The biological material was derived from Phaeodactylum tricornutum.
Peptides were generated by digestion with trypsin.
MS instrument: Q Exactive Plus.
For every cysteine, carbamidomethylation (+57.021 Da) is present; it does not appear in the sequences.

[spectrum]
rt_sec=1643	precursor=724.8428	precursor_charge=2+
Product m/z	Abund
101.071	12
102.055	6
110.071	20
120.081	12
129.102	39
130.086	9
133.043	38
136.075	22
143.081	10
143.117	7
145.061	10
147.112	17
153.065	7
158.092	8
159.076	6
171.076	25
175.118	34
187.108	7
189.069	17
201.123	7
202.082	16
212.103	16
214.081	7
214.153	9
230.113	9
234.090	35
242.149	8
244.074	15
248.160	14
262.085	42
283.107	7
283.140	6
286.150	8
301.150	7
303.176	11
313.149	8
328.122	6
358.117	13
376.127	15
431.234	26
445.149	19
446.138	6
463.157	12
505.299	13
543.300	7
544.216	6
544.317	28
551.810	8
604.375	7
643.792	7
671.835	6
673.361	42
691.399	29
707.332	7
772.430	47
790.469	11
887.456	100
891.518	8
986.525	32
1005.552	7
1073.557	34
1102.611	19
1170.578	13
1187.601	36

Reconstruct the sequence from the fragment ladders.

Neutral mass 1447.671 Da (precursor m/z 724.8428, 2+).

The y ions, taken from the C-terminus, build up from water plus a proton (19.018):
y1 175.118: +156.100 = R
y2 303.176: +128.058 = Q
y3 431.234: +128.058 = Q
y4 544.317: +113.083 = L/I
y5 673.361: +129.044 = E
y6 772.430: +99.069 = V
y7 887.456: +115.026 = D
y8 986.525: +99.069 = V
y9 1073.557: +87.032 = S
y10 1187.601: +114.044 = N
Subtract the last y ion from the whole peptide (MH+): 261.08 = a mass that would fit C(+57.02) + T, or M(+15.99) + N

From the N-terminus, the b series, with one proton (1.007) as its origin:
b2 262.085: +261.078 = a mass that would fit C(+57.02) + T, or M(+15.99) + N
b3 376.127: +114.042 = N
b4 463.157: +87.030 = S

Partial sequence: (261.078 Da)NSVDVELQQR. Read L as L or I.

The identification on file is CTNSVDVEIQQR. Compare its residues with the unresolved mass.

- C(+57.02)T: calculated 261.078, observed 261.078
Peptide mass: 1447.673 Da (calculated).

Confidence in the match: confident, 99%
Annotated peaks: 101.071 = Imm-Q; 102.055 = Imm-E; 133.043 = a1; 158.092 = y1-NH3; 175.118 = y1; 187.108 = internal SV; 202.082 = internal NS; 214.153 = internal IQ-CO; 234.090 = a2; 242.149 = internal IQ; 244.074 = b2-H2O; 262.085 = b2; 283.140 = internal NSV-H2O; 286.150 = y2-NH3; 301.150 = internal NSV; 303.176 = y2; 358.117 = b3-H2O; 376.127 = b3; 431.234 = y3; 445.149 = b4-H2O; 463.157 = b4; 544.216 = b5-H2O; 544.317 = y4; 673.361 = y5; 772.430 = y6; 887.456 = y7; 986.525 = y8; 1073.557 = y9; 1170.578 = y10-NH3; 1187.601 = y10
Likely also present: GSSNPNTVSVGSITK (2+, m/z 724.37): 145.061 = b2; 147.112 = y1; 248.160 = y2; 505.299 = y5; 691.399 = y7; 790.469 = y8; 891.518 = y9; 1005.552 = y10; 1102.611 = y11